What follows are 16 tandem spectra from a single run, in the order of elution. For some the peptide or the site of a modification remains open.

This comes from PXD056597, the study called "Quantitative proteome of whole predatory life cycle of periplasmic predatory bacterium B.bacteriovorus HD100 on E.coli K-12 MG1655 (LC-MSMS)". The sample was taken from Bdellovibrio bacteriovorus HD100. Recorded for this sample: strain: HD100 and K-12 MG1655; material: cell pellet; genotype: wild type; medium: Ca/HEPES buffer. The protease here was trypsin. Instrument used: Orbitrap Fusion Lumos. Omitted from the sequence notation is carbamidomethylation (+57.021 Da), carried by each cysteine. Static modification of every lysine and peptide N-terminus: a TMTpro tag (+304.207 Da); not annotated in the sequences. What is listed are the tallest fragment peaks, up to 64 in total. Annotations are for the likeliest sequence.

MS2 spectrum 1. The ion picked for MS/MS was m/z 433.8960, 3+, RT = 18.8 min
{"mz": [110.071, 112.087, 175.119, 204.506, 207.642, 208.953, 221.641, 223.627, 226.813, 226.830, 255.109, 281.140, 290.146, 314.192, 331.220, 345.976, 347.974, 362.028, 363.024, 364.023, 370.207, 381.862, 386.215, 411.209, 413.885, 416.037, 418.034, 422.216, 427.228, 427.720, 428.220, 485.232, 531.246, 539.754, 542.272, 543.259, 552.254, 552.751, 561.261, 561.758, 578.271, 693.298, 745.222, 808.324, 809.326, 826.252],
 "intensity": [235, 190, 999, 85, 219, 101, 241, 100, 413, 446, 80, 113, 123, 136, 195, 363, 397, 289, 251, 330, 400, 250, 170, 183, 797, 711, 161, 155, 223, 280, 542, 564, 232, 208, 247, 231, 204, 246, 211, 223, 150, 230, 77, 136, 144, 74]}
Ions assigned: imm(R-NH3) = 112.087, y1 = 175.119, y3++ = 223.627, y4++ = 281.140, y2-NH3 = 314.192, y2 = 331.220, b3++ = 370.207, b4++ = 427.720, parent-NH3+++ = 428.220, b5++ = 485.232, y4-H2O = 543.259
Putative peptide: RYDDDRR (prob. 40%)

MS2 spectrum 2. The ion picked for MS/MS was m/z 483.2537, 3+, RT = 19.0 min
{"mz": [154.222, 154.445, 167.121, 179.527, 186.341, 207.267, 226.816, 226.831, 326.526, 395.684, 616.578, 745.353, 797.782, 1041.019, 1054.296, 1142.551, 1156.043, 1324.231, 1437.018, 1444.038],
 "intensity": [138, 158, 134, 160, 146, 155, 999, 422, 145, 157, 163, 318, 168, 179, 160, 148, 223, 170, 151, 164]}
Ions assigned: nothing assigned
Putative peptide: none found

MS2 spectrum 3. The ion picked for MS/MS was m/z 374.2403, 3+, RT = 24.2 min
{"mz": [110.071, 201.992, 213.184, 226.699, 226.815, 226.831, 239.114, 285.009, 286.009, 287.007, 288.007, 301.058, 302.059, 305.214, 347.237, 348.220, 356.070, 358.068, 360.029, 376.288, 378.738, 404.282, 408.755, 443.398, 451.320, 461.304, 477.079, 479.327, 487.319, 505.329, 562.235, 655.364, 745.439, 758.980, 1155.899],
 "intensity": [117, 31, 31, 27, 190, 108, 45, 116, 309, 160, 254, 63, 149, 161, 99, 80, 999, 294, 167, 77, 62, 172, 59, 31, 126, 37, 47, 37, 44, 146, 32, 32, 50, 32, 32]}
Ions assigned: nothing assigned
Putative peptide: none found

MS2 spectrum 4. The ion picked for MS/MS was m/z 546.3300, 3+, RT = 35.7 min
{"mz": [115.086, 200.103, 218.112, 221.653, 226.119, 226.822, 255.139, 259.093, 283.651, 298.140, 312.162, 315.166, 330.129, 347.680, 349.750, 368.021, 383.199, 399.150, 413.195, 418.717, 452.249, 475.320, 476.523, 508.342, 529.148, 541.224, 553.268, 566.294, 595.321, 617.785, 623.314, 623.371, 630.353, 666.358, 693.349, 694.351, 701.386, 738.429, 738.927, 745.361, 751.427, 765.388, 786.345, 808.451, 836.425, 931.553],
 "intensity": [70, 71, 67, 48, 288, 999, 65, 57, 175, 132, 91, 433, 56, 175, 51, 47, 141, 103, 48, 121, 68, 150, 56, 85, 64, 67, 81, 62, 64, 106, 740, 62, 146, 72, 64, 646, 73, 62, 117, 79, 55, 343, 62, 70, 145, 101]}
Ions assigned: nothing assigned
Putative peptide: not identified
Some peaks fit a peptide that may have been co-isolated: M(+15.99)GGGAAAGTEEAPQA, 3+, precursor 546.60. Ions: y2 = 218.112, y3 = 315.166, b3 = 566.294, b4 = 623.314, b5 = 694.351, b6 = 765.388, b7 = 836.425

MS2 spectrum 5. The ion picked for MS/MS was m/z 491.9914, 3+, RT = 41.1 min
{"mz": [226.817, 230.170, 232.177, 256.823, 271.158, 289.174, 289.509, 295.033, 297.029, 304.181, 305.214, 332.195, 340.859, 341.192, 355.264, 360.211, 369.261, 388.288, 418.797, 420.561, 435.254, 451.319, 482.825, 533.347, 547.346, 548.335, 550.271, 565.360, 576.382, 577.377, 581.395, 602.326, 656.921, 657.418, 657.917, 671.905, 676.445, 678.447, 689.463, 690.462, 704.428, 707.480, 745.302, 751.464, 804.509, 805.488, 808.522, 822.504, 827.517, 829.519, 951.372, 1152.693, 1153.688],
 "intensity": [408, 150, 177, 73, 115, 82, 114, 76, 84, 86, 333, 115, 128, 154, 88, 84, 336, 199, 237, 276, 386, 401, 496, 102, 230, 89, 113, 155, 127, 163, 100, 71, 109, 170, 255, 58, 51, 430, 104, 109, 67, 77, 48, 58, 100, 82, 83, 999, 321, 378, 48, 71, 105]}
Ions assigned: nothing assigned
Putative peptide: no reliable match

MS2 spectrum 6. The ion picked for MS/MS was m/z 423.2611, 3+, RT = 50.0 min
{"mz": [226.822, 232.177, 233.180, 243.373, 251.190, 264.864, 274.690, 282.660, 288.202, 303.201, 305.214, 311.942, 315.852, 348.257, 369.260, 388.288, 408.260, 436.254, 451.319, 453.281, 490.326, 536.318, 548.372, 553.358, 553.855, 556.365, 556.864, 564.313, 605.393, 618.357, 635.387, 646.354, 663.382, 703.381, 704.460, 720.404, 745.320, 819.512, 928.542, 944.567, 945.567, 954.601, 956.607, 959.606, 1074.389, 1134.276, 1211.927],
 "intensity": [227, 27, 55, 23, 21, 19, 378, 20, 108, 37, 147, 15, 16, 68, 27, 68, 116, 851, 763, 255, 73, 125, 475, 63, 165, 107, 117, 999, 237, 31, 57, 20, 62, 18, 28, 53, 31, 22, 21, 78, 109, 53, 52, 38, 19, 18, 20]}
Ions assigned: nothing assigned
Putative peptide: no confident match

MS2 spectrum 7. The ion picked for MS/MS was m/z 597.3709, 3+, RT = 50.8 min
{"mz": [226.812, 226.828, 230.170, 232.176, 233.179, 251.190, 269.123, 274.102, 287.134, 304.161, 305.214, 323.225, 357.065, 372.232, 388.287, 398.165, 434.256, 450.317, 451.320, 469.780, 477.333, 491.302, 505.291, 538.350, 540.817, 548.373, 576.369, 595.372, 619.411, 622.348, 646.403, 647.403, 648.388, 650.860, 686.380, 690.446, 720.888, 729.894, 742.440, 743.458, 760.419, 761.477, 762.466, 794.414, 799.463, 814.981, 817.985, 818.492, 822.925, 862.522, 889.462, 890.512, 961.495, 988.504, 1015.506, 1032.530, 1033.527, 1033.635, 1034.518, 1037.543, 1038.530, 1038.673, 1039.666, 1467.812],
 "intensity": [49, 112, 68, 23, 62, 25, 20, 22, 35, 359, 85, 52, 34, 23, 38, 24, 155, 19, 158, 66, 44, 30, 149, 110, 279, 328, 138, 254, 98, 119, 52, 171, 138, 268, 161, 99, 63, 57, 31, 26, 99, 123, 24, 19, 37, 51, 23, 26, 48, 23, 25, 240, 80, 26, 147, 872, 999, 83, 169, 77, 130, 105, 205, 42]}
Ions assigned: cleaved tag = 305.214, y1 = 451.320, y2 = 548.373, y3 = 619.411, y4 = 690.446, y5 = 761.477
Putative peptide: KYEAAAPK (prob. 90%)
Taxon: Bdellovibrio bacteriovorus
Residues whose order the peaks leave open: K1-E3

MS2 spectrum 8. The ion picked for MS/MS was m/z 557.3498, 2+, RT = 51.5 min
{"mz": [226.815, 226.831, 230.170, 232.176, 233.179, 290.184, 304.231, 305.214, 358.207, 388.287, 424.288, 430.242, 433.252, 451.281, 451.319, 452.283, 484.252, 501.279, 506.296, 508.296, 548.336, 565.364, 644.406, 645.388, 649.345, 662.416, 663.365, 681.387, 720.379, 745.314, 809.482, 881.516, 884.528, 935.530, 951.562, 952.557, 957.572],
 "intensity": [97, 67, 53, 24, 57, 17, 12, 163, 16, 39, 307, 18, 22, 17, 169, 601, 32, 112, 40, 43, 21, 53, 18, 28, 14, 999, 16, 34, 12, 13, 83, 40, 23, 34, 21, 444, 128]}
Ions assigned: nothing assigned
Putative peptide: no reliable match

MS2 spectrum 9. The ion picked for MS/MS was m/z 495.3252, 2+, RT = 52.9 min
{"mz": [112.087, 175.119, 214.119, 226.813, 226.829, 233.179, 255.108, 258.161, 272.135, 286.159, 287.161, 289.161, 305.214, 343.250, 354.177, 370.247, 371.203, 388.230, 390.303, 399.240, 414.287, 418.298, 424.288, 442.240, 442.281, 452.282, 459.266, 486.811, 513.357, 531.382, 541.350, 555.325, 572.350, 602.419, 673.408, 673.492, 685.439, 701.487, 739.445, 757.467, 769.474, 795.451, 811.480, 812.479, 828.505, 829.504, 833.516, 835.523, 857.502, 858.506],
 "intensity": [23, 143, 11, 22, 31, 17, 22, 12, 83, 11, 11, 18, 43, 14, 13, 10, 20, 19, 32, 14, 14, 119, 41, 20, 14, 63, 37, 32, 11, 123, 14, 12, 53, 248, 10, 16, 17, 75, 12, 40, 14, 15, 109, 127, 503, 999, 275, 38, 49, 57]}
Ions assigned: imm(R-NH3) = 112.087, y1 = 175.119, int(VGG) = 214.119, y3-NH3 = 272.135, y3 = 289.161, cleaved tag = 305.214, y4-NH3 = 371.203, y4 = 388.230, a1 = 390.303, b1 = 418.298, y5-NH3 = 442.240, y5 = 459.266, parent-NH3++ = 486.811, b2 = 531.382, y6-NH3 = 555.325, y6 = 572.350, b3 = 602.419, a4 = 673.492, b4 = 701.487
Putative peptide: LIAVGGR (prob. 30%) / LIAGVGR (prob. 15%)

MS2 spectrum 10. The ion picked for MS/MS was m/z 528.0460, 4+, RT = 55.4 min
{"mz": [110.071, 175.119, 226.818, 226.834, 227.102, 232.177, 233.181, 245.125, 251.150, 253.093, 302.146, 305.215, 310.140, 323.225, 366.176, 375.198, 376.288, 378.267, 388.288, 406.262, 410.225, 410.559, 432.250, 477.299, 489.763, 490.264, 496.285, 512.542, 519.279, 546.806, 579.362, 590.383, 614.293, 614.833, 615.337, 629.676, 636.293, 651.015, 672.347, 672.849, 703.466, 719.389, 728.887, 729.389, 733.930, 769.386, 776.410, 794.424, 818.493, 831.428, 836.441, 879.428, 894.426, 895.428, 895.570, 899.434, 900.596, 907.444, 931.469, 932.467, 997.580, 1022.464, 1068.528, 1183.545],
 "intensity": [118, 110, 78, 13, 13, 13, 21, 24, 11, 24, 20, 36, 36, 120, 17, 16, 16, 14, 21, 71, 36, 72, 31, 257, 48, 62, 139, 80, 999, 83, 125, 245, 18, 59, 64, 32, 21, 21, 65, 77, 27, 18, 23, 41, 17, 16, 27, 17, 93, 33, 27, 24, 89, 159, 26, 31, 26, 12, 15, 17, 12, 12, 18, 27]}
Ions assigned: nothing assigned
Putative peptide: not identified

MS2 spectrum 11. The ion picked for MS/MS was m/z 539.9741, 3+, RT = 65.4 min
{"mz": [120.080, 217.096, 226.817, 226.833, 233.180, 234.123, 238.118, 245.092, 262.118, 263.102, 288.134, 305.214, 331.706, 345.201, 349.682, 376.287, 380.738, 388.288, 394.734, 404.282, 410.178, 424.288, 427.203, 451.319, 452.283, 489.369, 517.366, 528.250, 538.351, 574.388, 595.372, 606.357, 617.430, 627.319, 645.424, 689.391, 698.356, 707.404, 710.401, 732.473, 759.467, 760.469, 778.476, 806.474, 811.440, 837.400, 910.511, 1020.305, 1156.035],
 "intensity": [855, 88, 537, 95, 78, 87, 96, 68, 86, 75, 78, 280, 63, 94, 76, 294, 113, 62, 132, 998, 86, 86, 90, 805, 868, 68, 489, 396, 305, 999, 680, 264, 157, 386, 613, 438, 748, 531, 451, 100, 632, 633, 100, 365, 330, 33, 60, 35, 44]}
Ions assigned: nothing assigned
Putative peptide: not identified
Some peaks fit a peptide that may have been co-isolated: FPGTVIAVTHDR, 3+, precursor 539.64. Ions: y3 = 427.203, y4 = 528.250, b3 = 606.357, y5 = 627.319, y6 = 698.356, b4 = 707.404, b5 = 806.474, y7 = 811.440, y8 = 910.511

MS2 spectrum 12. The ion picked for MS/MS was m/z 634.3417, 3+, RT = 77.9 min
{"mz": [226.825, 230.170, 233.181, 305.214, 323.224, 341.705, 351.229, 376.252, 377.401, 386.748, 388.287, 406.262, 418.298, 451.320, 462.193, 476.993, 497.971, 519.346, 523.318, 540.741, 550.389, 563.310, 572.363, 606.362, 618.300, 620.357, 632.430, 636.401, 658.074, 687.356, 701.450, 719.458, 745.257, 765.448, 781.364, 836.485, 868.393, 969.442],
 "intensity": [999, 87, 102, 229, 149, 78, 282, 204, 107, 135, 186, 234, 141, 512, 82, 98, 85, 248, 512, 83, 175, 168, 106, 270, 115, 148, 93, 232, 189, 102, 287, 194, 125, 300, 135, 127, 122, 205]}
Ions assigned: cleaved tag = 305.214, b1 = 418.298, b2 = 519.346, y4 = 618.300, b3 = 632.430, b4-H2O = 701.450, b4 = 719.458, y5 = 781.364, y6 = 868.393, y7 = 969.442
Putative peptide: LTLSAAATSYWQER (prob. 98%)
Taxon: Bdellovibrio bacteriovorus
Residues whose order the peaks leave open: W11-R14

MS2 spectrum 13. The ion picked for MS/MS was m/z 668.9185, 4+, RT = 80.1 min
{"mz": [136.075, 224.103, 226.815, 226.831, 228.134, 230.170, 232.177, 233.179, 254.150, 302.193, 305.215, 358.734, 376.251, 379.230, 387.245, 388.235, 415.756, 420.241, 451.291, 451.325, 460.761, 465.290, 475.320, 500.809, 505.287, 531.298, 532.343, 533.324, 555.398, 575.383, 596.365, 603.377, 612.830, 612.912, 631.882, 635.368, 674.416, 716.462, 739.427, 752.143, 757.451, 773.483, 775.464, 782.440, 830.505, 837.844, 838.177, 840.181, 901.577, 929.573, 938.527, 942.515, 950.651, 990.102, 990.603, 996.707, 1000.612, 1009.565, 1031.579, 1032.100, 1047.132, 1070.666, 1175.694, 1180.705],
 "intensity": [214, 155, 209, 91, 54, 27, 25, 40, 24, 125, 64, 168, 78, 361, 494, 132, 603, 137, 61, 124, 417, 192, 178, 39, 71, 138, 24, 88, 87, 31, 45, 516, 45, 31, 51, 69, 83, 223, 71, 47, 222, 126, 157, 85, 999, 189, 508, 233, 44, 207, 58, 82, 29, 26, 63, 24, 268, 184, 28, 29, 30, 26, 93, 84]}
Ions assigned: cleaved tag = 305.215, b1 = 420.241, y1 = 451.325, b2 = 533.324, y4++ = 555.398, b5++ = 596.365, y5++ = 612.912, b6++ = 631.882, b8++ = 782.440, y3 = 996.707, y10++ = 1070.666
Putative peptide: DIPKEAWDIIKK (prob. 90%)
Taxon: Bdellovibrio bacteriovorus
Residues whose order the peaks leave open: P3-E5, I10-K11

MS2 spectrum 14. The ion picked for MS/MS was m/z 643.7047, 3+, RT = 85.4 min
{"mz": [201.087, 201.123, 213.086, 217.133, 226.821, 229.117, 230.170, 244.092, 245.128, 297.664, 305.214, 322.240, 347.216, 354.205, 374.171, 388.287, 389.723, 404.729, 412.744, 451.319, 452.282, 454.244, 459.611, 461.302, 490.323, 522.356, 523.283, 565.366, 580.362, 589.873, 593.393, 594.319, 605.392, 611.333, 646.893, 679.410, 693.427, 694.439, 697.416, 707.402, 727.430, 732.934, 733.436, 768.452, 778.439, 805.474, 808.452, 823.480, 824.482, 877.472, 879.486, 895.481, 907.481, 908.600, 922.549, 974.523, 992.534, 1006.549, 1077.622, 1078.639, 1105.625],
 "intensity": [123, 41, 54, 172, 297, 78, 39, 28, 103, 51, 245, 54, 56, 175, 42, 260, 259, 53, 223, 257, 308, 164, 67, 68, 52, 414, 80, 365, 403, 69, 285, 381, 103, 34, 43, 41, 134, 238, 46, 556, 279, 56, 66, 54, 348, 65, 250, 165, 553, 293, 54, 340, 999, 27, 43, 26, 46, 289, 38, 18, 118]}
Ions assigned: cleaved tag = 305.214, int(PFE) = 374.171, y4++ = 412.744, y1 = 451.319, b1 = 452.282, b2 = 565.366, y2 = 580.362, b3 = 693.427, y3 = 727.430, b4 = 808.452, y4 = 824.482, b5-H2O = 877.472, b5 = 895.481, b6-H2O = 974.523, b6 = 992.534, a7 = 1077.622, b7 = 1105.625
Putative peptide: FLQDSPLPFEK (prob. 99%)
Taxon: Bdellovibrio bacteriovorus
Residues whose order the peaks leave open: none

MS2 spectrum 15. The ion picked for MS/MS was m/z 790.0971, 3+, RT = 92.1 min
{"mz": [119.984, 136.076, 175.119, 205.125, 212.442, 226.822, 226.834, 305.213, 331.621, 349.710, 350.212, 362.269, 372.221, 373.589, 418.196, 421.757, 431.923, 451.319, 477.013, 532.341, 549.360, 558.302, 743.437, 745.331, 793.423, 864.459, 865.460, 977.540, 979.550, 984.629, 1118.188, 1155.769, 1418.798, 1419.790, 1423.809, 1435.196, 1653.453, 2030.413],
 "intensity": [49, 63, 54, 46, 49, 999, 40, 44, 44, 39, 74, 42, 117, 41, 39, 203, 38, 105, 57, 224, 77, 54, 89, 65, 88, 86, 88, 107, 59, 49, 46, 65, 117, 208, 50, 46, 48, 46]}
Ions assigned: imm(Y) = 136.076, y1 = 175.119, cleaved tag = 305.213, b2 = 532.341, b4 = 743.437, y7 = 793.423, y8 = 864.459, y8 iso1 = 865.460, y9 = 977.540
Putative peptide: LNPNVADSYILAAEVFTAR (prob. 90%)
Taxon: Bdellovibrio bacteriovorus
Residues whose order the peaks leave open: L1-N2, P3-N4, V5-I10, A13-A18

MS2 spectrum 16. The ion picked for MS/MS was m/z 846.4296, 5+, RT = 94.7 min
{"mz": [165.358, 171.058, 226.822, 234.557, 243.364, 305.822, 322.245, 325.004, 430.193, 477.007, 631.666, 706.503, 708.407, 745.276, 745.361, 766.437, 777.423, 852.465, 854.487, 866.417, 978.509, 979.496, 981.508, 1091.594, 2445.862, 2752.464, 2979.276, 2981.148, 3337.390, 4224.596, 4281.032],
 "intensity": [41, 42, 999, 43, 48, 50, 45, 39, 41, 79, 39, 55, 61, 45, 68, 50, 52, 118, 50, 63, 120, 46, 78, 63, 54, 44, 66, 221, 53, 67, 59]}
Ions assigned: nothing assigned
Putative peptide: unidentified